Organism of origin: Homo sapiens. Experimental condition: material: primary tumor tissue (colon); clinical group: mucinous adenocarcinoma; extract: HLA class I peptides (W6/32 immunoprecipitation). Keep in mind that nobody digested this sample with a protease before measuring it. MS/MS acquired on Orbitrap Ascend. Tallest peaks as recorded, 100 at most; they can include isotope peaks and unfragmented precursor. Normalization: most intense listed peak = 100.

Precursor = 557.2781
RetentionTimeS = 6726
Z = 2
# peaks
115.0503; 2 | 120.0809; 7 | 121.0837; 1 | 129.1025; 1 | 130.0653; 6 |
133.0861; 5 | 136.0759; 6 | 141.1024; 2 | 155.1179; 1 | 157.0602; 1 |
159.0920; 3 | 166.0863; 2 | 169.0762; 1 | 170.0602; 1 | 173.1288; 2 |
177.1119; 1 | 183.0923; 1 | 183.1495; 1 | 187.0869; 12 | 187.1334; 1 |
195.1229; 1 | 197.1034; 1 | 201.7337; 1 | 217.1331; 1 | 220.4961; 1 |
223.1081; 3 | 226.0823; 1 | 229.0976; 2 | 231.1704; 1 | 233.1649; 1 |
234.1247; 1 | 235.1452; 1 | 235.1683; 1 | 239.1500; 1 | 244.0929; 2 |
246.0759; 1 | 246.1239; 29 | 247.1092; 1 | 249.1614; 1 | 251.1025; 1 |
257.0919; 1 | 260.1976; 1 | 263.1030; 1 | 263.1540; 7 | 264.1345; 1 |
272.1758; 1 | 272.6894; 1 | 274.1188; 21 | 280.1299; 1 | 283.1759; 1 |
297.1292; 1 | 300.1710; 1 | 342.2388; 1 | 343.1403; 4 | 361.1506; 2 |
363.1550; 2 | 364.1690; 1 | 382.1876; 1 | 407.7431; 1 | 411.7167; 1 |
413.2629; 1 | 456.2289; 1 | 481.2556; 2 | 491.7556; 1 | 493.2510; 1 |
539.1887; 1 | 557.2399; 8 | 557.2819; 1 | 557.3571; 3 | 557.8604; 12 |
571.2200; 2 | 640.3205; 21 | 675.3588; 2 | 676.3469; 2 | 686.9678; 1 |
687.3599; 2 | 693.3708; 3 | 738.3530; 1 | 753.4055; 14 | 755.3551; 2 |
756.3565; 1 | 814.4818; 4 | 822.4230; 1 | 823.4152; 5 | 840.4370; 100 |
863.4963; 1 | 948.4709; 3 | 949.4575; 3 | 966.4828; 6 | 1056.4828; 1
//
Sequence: SWSIGRFNF (prob. 0.99)
Molecular formula: C53H72N14O13
Intensity explained: 61%
Bonds covered: 6 of 8
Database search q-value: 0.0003
Protein match: Collagen alpha-1(XIV) chain (COL14A1, Q05707)
Species: Homo sapiens
Measured neutral mass: 1112.542 Da
Order taken from the database: S1-W2, G5-R6
Annotated peaks: 120.08 imm. F, 121.08 imm. F+i, 159.09 imm. W, 166.09 y1, 246.12 a2, 263.10 y2-NH3, 274.12 b2, 280.13 y2, 343.14 b3-H2O, 361.15 b3, 411.72 y7-H2O^2, 456.23 b4-H2O, 557.28 precursor^2, 640.32 y5, 687.36 b6, 753.41 y6, 822.42 y7-H2O, 823.42 y7-NH3, 840.44 y7, 948.47 b8